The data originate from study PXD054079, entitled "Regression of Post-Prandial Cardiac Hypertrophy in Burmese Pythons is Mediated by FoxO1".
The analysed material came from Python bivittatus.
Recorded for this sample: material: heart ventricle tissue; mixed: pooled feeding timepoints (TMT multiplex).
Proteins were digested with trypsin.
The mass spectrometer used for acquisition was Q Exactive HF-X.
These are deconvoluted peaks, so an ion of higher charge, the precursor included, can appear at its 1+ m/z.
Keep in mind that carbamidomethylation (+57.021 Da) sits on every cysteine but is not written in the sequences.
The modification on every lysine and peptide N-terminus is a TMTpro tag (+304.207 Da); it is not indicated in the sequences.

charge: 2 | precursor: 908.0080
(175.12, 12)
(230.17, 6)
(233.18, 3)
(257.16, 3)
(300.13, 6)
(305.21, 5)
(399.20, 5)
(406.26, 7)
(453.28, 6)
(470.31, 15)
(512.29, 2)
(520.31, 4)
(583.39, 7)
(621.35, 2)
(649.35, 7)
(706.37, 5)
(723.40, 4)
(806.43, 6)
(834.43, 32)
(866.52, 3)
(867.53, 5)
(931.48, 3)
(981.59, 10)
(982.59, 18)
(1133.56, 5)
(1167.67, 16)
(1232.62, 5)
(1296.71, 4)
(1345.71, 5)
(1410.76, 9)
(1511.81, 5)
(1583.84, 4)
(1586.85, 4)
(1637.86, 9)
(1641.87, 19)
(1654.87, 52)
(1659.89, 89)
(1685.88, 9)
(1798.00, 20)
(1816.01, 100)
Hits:
1) TNEGQPW(ox)VLPVVR (0.85)
2) other (0.15)
Molecular formula: C76[13C]7H132N20[15N]2O23; Calculated monoisotopic mass: 1814.0011 Da; Error: +0.2 ppm; Matched intensity: 27%; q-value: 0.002; Source protein: Aspartate aminotransferase (GOT1, A0A9F2N4W2); Measured neutral mass: 1814.001 Da; Stretches of unproven order: P10-V12
Fragment ions:
m/z 175.12: y1
m/z 470.31: y4
m/z 583.39: y5
m/z 981.59: y8
m/z 406.26: b1
m/z 520.31: b2
m/z 649.35: b3
m/z 706.37: b4
m/z 834.43: b5
m/z 931.48: b6
m/z 1133.56: b7
m/z 1232.62: b8
m/z 1345.71: b9
m/z 257.16: y2-17
m/z 453.28: y4-17
m/z 621.35: a3
m/z 806.43: a5
m/z 399.20: int. PW(ox)V
m/z 512.29: int. PW(ox)VL
m/z 305.21: intact tag